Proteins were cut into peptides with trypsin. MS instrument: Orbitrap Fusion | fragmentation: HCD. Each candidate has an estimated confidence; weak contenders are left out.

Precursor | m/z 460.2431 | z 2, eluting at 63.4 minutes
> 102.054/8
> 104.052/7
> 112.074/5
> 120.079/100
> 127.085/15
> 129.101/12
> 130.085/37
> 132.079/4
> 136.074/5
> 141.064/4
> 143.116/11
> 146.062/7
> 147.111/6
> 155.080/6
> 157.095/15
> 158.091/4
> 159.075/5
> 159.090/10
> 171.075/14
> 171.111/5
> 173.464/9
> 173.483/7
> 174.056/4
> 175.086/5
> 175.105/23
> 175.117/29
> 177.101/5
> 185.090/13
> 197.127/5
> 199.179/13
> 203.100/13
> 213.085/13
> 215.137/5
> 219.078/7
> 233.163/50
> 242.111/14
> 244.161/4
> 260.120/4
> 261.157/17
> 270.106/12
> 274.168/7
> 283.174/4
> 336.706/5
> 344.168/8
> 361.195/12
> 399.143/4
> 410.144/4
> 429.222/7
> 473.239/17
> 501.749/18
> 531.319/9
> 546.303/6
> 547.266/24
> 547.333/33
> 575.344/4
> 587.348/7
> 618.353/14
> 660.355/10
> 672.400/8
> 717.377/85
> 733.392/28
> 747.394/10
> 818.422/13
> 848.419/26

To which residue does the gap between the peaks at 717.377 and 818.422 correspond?
The step is 101.045; threonine (T) has residue mass 101.048 and matches it.

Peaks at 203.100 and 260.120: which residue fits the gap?
A gap of 57.020 fits glycine (G), residue mass 57.021.

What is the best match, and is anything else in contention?
TTGIWWR [very high, 99%]

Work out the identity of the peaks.
175.117 [y_1] | 361.195 [y_2] | 660.355 [y_4] | 717.377 [y_5] | 818.422 [y_6] | 203.100 [b_2] | 260.120 [b_3] | 158.091 [y_1-NH3] | 344.168 [y_2-NH3] | 185.090 [b_2-H2O] | 242.111 [b_3-H2O] | 175.105 [a_2] | 159.090 [immonium W]